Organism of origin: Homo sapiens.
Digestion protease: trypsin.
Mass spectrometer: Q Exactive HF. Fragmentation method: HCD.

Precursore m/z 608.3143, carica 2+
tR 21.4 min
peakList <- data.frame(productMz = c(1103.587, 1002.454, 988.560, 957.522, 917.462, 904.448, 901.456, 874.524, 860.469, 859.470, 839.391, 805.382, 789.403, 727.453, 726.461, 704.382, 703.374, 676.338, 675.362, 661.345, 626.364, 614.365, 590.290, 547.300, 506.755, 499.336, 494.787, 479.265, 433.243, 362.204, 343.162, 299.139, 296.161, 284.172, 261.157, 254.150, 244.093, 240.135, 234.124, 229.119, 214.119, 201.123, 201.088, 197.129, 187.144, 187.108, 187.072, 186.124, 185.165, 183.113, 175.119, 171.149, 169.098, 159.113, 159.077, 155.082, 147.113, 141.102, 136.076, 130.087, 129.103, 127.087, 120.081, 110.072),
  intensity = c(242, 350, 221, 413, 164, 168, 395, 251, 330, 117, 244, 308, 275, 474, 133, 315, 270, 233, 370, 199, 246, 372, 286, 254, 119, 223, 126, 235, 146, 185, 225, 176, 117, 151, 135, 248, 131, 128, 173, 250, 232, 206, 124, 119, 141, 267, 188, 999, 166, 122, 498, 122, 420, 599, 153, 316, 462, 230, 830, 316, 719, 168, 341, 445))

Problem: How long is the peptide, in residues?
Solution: It contains 10 residues.

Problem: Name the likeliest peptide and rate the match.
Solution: {"SVQPEPFFHK": "99%"}

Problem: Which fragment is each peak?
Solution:
y1-H2O	129.103
a2	159.113
y1	147.113
imm H	110.072
b2-H2O	169.098
y7	901.456
y5	675.362
imm F	120.081
y1-NH3	130.087
b2	187.108
y2	284.172
Apparently also in the isolation window: DALQQNPGAFR (2+), giving y1 175.119, b2 187.072, y5 547.300, y6 661.345, y7 789.403, y8 917.462